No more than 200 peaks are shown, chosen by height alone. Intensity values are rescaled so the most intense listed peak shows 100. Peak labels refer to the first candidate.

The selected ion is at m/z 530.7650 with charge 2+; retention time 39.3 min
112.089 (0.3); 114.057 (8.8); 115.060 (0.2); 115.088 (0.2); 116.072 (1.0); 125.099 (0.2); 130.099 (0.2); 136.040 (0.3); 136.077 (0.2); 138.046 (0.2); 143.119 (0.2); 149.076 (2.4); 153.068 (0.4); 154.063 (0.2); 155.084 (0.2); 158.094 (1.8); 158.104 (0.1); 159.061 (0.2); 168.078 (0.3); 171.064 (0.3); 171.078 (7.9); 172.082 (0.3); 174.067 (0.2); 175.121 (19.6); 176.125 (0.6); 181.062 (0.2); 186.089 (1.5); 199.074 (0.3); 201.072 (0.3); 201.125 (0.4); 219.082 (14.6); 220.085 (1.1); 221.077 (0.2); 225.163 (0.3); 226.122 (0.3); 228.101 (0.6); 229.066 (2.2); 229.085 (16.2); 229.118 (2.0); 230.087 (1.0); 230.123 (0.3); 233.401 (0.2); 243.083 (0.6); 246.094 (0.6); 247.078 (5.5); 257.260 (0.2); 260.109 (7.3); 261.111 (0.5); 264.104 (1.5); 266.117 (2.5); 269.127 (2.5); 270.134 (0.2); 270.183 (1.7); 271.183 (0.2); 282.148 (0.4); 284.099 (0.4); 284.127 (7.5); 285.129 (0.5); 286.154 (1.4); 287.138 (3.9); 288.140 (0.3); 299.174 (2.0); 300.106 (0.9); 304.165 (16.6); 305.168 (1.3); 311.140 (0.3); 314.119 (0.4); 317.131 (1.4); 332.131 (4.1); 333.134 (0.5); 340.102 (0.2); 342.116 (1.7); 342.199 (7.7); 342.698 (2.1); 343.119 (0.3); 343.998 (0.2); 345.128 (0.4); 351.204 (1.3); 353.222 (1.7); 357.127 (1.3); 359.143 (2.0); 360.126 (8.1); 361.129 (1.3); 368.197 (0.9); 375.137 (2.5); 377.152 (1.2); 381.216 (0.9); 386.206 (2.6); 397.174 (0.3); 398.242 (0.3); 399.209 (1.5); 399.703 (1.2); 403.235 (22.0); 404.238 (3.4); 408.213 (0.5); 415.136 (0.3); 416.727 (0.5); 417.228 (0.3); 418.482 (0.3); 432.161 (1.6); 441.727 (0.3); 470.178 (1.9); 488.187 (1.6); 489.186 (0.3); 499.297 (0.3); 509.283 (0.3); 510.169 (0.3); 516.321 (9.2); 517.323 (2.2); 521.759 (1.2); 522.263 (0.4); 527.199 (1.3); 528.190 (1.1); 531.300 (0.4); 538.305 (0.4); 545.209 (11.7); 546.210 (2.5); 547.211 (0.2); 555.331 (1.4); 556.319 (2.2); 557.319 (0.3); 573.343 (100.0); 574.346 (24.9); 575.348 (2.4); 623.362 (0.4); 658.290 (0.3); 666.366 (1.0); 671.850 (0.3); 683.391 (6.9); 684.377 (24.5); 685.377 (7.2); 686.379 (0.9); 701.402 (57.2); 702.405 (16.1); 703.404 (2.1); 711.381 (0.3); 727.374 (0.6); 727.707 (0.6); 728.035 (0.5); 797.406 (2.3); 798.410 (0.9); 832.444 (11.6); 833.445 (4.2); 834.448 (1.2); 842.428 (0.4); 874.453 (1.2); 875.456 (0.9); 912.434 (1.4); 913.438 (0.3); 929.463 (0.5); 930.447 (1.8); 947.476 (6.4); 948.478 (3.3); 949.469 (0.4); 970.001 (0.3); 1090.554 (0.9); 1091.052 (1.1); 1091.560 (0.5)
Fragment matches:
175.121: y1 +R
304.165: y2 +E
403.235: y3 +V
516.321: y4 +L
573.343: y5 +G
701.402: y6 +Q
351.204: y6++
832.444: y7 +M
416.727: y7++
158.094: y1-NH3
286.154: y2-H2O
287.138: y2-NH3
386.206: y3-NH3
499.297: y4-NH3
555.331: y5-H2O
556.319: y5-NH3
683.391: y6-H2O
684.377: y6-NH3
342.199: y6-H2O++
408.213: y7-NH3++
929.463: y8-NH3
528.190: b5-NH3
521.759: precursor-H2O++
186.089: QG internal
246.094: NM internal
260.109: MQ internal
270.183: GLV internal
299.174: QGL internal
317.131: MQG internal
398.242: QGLV internal
112.089: imm(R-NH3)
176.125: y1 iso1
261.111: MQ internal iso1
288.140: y2-NH3 iso1
305.168: y2 iso1
342.698: y6-H2O++ iso1
404.238: y3 iso1
417.228: y7++ iso1
517.323: y4 iso1
522.263: precursor-H2O++ iso1
557.319: y5-NH3 iso1
574.346: y5 iso1
575.348: y5 iso2
685.377: y6-NH3 iso1
686.379: y6-NH3 iso2
702.405: y6 iso1
703.404: y6 iso2
833.445: y7 iso1
834.448: y7 iso2
Suggested sequence: [Carbamyl]-ANMQGLVER (very strong)
Modified residues: carbamylation on the N-terminus
Elemental formula: C42H73N15O15S
Error: +2.2 ppm
Share of listed intensity explained: 69%
Protein's organism: Homo sapiens
Neutral mass: 1059.515 Da

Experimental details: The specimen is from Homo sapiens. Digested with trypsin. The peptide ions were fragmented by HCD.